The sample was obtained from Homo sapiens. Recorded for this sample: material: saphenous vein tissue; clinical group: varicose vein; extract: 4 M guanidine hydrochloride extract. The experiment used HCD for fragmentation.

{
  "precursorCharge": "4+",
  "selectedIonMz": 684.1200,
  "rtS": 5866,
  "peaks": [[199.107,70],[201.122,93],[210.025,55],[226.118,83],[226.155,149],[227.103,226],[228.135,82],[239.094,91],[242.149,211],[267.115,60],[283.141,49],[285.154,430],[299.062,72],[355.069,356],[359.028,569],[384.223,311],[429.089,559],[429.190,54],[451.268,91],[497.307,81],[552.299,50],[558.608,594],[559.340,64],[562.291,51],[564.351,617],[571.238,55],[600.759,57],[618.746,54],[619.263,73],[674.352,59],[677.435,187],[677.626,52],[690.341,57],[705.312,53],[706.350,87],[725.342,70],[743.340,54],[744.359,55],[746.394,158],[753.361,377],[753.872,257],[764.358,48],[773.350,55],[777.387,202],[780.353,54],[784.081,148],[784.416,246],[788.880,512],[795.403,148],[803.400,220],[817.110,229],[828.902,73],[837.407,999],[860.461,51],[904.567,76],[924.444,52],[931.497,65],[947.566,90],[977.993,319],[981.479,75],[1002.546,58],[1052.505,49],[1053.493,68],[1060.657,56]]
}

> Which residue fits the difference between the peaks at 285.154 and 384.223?
The gap is 99.069, which matches valine (V), residue mass 99.068.

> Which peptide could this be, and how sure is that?
(carb)-LQVLGPKPALPAGTEDTAKEDAANRK
ID confidence: 99%

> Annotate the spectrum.
674.352 = y6, 803.400 = y7, 931.497 = y8, 552.299 = y10^2, 753.361 = y14^2, 788.880 = y15^2, 837.407 = y16^2, 558.608 = y16^3, 977.993 = y19^2, 746.394 = y22^3, 784.081 = y23^3, 817.110 = y24^3, 285.154 = b2, 384.223 = b3, 497.307 = b4, 947.566 = b9, 1060.657 = b10, 744.359 = y14-H2O^2, 828.902 = y16-NH3^2, 226.118 = internal PAG, 226.155 = internal PK, 228.135 = internal QV, 571.238 = internal PAGTED, 784.416 = y23^3+i

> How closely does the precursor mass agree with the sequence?
The theoretical value, m/z 684.1187, yields a relative error of +1.9 ppm.

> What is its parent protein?
Gelsolin (GSN, P06396), residues 271 to 296.